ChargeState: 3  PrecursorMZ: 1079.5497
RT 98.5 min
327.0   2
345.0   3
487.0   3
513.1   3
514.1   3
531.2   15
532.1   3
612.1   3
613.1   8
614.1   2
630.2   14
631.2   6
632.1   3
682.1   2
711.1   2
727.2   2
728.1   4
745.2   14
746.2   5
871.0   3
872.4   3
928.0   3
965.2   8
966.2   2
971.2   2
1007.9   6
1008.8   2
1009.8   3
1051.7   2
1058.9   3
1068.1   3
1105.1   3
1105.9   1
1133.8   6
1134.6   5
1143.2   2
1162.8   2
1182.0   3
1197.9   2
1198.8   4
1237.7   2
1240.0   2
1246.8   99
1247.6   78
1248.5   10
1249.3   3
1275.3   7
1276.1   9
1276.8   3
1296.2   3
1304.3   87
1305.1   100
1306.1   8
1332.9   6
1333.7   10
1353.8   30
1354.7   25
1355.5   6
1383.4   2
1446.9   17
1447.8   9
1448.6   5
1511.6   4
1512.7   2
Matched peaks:
| m/z | ion |
|---|---|
| 345.0 | b3 |
| 513.1 | b4-H2O |
| 531.2 | b4 |
| 532.1 | b4 iso1 |
| 612.1 | b5-H2O |
| 630.2 | b5 |
| 631.2 | b5 iso1 |
| 745.2 | b6 |
| 746.2 | b6 iso1 |
| 871.0 | y18²⁺ |
| 872.4 | y9 |
| 1007.9 | y29³⁺ |
| 1133.8 | y23²⁺ |
| 1246.8 | y25²⁺ |
| 1304.3 | y26²⁺ |
| 1353.8 | y27²⁺ |
| 1446.9 | y28²⁺ |
Proposed sequence: (+57.02)-GTEWVDPEDPTVIAENELLGAAAAIEAAAKK
ID confidence: 0.35
Observed mass: 3235.627 Da

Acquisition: The digest was prepared with trypsin. Note that fragmentation was by CID. Fragment m/z values are accurate only to about 0.5.